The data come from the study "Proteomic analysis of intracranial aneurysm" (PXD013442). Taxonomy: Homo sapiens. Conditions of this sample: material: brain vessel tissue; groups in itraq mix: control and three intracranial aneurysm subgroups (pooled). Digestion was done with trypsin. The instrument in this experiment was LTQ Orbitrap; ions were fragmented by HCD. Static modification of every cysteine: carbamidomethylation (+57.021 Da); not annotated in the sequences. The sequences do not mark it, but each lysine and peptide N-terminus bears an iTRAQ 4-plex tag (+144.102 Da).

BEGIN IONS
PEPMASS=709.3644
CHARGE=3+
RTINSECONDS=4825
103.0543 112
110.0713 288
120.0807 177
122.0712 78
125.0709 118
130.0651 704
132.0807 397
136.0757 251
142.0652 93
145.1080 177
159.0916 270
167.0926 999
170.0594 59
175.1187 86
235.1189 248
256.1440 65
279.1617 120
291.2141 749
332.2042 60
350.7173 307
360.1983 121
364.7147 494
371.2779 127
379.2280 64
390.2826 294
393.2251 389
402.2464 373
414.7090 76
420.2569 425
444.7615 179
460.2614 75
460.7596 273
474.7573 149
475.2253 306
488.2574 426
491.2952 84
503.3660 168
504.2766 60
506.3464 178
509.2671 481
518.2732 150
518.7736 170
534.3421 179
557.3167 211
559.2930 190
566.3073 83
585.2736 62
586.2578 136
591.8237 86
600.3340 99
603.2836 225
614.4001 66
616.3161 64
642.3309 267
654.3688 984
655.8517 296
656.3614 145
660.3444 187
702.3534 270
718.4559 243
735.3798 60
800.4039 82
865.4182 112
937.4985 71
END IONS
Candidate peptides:
1. SGAQATWTELPWPHEK	secure, 99%
Chemical formula: C92[13C]6H144N24[15N]2O27
Theoretical neutral mass: 2125.0836 Da
Precursor mass error: -5.8 ppm
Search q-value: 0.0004
Organism: Homo sapiens
Measured neutral mass: 2125.071 Da
Assignments:
  110.0713 immonium H
  145.1080 cleaved tag
  159.0916 immonium W
  279.1617 y3 2+
  291.2141 y1
  332.2042 a3
  360.1983 b3
  402.2464 y2-H2O
  420.2569 y2
  460.2614 a4
  488.2574 b4
  557.3167 y3
  559.2930 b5
  642.3309 b6-H2O
  654.3688 y4
  660.3444 b6
  937.4985 y6